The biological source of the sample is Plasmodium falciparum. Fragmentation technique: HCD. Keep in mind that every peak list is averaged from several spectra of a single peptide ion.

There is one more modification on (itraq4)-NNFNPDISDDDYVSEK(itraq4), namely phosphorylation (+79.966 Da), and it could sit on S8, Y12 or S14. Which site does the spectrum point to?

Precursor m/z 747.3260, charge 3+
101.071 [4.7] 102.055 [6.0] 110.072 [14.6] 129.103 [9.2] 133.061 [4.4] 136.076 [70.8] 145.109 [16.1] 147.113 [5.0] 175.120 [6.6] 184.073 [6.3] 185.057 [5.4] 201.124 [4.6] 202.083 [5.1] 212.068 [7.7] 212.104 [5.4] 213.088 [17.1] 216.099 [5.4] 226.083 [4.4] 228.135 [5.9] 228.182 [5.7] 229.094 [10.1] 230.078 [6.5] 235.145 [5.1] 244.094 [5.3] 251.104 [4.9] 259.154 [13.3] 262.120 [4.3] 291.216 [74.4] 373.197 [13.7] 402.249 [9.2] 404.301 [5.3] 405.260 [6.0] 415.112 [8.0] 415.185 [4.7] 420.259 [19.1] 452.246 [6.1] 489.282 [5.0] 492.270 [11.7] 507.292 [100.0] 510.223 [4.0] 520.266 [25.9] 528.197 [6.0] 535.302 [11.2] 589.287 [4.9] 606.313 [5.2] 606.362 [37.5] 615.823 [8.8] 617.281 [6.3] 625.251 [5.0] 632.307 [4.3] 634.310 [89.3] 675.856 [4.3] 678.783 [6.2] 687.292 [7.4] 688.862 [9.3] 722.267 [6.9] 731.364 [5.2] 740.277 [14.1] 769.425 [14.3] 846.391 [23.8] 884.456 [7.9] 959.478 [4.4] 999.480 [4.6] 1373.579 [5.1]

Localized to S8: (itraq4)-NNFNPDIS(ph)DDDYVSEK(itraq4). Placement on S8 fits y5 at 769.425, y6 at 884.456 and y7 at 999.480; placement on Y12 does not. With the modification on S8 there is a fit to y3 at 507.292, y4 at 606.362 and y5 at 769.425; with it on S14 there is not.

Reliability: 99%
Fragment ions:
| m/z | ion |
|---|---|
| 291.216 | y1 |
| 420.259 | y2 |
| 507.292 | y3 |
| 606.362 | y4 |
| 769.425 | y5 |
| 884.456 | y6 |
| 999.480 | y7 |
| 259.154 | b1 |
| 373.197 | b2 |
| 520.266 | b3 |
| 634.310 | b4 |
| 731.364 | b5 |
| 846.391 | b6 |
| 959.478 | b7 |
| 402.249 | y2-H2O |
| 489.282 | y3-H2O |
| 617.281 | b4-NH3 |
| 1373.579 | b11-H3PO4 |
| 492.270 | a3 |
| 606.313 | a4 |
| 212.104 | int. NP |
| 213.088 | int. PD |
| 262.120 | int. NF |
| 102.055 | imm E |
| 136.076 | imm Y |
| 145.109 | cleaved tag |